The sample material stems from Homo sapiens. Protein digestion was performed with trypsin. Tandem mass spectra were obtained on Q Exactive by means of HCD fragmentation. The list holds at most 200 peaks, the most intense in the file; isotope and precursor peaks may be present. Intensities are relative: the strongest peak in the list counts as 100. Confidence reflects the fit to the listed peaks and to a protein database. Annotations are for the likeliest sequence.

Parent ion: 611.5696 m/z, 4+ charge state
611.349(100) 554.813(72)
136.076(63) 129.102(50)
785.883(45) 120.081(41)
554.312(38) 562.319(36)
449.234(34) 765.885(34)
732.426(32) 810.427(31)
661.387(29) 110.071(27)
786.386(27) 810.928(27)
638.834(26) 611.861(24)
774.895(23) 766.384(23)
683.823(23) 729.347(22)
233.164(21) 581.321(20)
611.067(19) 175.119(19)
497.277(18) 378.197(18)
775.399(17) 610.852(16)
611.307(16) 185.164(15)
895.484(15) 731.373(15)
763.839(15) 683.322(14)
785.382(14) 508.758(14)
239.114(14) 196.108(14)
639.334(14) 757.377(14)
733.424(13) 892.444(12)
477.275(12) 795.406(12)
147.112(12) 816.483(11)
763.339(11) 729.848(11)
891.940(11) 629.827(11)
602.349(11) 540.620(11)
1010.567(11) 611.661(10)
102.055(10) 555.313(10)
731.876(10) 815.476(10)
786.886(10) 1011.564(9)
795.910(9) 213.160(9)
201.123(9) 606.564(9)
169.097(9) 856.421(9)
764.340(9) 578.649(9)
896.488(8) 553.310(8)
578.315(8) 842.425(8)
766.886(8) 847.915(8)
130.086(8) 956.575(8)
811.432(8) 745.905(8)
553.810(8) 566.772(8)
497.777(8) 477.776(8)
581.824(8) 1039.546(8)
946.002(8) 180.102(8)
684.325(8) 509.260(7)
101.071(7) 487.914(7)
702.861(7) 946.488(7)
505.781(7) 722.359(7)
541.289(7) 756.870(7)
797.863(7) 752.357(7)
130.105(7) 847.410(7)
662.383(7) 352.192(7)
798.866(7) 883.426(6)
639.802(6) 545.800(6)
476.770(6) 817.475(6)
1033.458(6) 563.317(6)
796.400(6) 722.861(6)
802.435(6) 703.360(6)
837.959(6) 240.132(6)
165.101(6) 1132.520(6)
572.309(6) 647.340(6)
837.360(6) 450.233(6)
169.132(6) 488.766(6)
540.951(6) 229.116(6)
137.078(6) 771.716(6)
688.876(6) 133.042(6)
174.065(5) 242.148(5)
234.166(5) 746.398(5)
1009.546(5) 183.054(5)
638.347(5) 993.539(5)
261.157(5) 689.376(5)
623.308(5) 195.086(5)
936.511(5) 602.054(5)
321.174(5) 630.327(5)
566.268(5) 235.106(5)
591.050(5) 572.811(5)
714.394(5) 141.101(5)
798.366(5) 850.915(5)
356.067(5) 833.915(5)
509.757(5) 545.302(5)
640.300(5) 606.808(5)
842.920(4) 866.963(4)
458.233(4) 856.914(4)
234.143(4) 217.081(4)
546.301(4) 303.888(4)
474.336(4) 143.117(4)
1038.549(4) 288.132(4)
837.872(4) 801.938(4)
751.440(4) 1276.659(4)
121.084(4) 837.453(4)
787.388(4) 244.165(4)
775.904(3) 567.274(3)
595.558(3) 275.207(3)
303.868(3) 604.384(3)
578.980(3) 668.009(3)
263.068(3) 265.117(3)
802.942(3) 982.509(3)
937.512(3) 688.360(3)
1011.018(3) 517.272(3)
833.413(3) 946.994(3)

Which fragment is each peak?
  147.112 y1
  234.143 y2
  321.174 y3
  378.197 y4
  449.234 y5
  562.319 y6
  661.387 y7
  732.426 y8
  895.484 y9
  982.509 y10
  1039.546 y11
  946.488 y19^2+
  239.114 b2
  352.192 b3
  837.453 b7
  993.539 b9
  497.277 b9^2+
  545.800 b10^2+
  581.321 b11^2+
  1276.659 b12
  638.834 b12^2+
  702.861 b13^2+
  731.373 b14^2+
  487.914 b14^3+
  774.895 b15^2+
  856.421 b16^2+
  891.940 b17^2+
  129.102 y1-H2O
  130.086 y1-NH3
  488.766 b9-NH3^2+
  572.309 b11-H2O^2+
  629.827 b12-H2O^2+
  765.885 b15-H2O^2+
  847.410 b16-H2O^2+
  847.915 b16-NH3^2+
  883.426 b17-NH3^2+
  141.101 int PA-CO
  169.097 int PA
  185.164 int VI-CO
  201.123 int TV
  213.160 int VI
  229.116 int EV
  235.106 int YA
  242.148 int IAG
  101.071 imm. Q
  102.055 imm. E
  110.071 imm. H
  136.076 imm. Y
  130.105 y1-H2O 13C
  137.078 imm. Y 13C
  450.233 y5 13C
  497.777 b9^2+ 13C
  546.301 b10^2+ 13C
  563.317 y6 13C
  572.811 b11-H2O^2+ 13C
  581.824 b11^2+ 13C
  630.327 b12-H2O^2+ 13C
  639.334 b12^2+ 13C
  703.360 b13^2+ 13C
  731.876 b14^2+ 13C
  733.424 y8 13C
  766.384 b15-H2O^2+ 13C
  766.886 b15-H2O^2+ 13C2
  775.399 b15^2+ 13C
  775.904 b15^2+ 13C2
  892.444 b17^2+ 13C
  896.488 y9 13C
  946.994 y19^2+ 13C

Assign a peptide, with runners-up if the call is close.
1) HTLTVREVGPADQGSYAVIAGSSK (confidence 99%)

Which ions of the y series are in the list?
y1, y2, y3, y4, y5, y6, y7, y8, y9, y10, y11 and y19.

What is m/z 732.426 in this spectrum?
The ion observed at m/z 732.426 is y8. It represents the last 8 residues (AVIAGSSK), charge 1+.